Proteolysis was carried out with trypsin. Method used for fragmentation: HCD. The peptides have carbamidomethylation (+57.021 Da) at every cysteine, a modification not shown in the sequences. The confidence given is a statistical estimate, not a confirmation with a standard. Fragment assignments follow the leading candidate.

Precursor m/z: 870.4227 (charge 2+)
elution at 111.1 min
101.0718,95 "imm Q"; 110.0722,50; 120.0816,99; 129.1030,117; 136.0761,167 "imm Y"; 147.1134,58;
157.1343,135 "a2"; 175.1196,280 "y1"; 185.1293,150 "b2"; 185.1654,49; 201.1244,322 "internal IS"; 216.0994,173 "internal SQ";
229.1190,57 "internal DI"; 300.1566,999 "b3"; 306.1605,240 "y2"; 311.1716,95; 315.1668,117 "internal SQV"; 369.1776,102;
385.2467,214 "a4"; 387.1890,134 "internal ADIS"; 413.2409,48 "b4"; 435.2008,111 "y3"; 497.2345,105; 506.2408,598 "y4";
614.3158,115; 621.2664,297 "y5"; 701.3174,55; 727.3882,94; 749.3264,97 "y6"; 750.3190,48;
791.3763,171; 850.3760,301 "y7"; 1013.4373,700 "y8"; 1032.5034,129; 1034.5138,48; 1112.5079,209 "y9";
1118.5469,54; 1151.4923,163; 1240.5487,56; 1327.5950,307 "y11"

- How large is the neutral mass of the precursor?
  From (m/z − 1.00728) × 2 we get 1738.831 Da.

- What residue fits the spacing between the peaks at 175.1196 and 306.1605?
  For a gap of 131.0409, the match is methionine (M), with residue mass 131.0405.

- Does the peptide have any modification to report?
  Yes, the following: deamidation on N11.

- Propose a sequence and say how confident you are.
  IADISQVYTQN[Deamidated]AEMR
Certainty: almost certain, 99%

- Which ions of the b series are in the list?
  b2, b3 and b4.

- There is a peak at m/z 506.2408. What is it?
  Peak m/z 506.2408 -> y4: the last 4 residues (AEMR), charge 1+.